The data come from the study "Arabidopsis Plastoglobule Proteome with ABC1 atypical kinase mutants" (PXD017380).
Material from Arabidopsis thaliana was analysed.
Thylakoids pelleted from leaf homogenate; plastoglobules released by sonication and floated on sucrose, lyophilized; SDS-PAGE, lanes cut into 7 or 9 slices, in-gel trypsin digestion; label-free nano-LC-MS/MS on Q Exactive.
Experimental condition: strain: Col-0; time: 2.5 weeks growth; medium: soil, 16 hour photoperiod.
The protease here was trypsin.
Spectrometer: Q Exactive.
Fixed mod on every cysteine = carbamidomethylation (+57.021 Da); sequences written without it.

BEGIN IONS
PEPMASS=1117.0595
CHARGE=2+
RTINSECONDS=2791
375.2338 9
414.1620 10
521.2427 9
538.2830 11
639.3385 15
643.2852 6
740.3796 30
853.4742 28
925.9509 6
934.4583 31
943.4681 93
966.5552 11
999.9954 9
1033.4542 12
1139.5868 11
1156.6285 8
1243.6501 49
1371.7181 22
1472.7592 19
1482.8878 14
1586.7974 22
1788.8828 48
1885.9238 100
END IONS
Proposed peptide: FSLPSDNTQSW[+3.9949]LLTTYLDK (90%)
Error: +4.2 ppm | Share of listed intensity explained: 90% | Backbone bonds with an ion: 13 of 18 | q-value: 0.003
Peak assignments: 538.28 y4 | 639.34 y5 | 740.38 y6 | 853.47 y7 | 966.56 y8 | 1156.63 y9 | 1243.65 y10 | 1371.72 y11 | 1472.76 y12 | 1586.80 y13 | 1788.88 y15 | 1885.92 y16 | 943.47 y16++ | 1000.00 y17++ | 1139.59 y9-NH3 | 934.46 y16-H2O++ | 414.16 internal PSDN